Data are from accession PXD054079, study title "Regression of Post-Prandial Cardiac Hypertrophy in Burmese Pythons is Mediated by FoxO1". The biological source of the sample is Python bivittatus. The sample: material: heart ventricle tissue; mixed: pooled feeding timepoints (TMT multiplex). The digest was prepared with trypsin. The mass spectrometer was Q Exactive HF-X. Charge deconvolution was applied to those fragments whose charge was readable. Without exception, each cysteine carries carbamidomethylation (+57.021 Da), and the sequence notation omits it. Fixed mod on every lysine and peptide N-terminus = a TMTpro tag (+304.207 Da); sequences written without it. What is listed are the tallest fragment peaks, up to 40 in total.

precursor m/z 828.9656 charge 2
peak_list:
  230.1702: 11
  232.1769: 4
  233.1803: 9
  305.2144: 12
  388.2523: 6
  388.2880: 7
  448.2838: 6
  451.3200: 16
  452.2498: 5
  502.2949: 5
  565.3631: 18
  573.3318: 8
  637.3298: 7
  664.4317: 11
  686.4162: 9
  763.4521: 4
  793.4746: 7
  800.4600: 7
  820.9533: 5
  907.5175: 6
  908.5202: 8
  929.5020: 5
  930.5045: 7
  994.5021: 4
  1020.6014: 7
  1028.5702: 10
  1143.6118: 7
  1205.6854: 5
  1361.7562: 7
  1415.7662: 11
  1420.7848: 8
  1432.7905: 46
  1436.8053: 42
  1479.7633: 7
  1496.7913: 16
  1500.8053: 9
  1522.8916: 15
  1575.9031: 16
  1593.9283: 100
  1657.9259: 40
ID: M[+15.9949]NALNEVNK - confident
Modified residues: oxidation on M1 | Theoretical neutral mass: 1655.9162 Da | Error: +0.3 ppm | Source protein: ubiquitinyl hydrolase 1 (LOC103062312, A0A9F2R306) | Organism: Python bivittatus | Order taken from the database: N2-A3
What each peak is:
m/z 305.2144: tag ion
m/z 451.3200: y1
m/z 452.2498: b1
m/z 502.2949: y6-NH3^2+
m/z 565.3631: y2
m/z 573.3318: b3-CH4SO
m/z 637.3298: b3
m/z 664.4317: y3
m/z 686.4162: b4-CH4SO
m/z 793.4746: y4
m/z 800.4600: b5-CH4SO
m/z 907.5175: y5
m/z 929.5020: b6-CH4SO
m/z 1020.6014: y6
m/z 1028.5702: b7-CH4SO
m/z 1205.6854: y8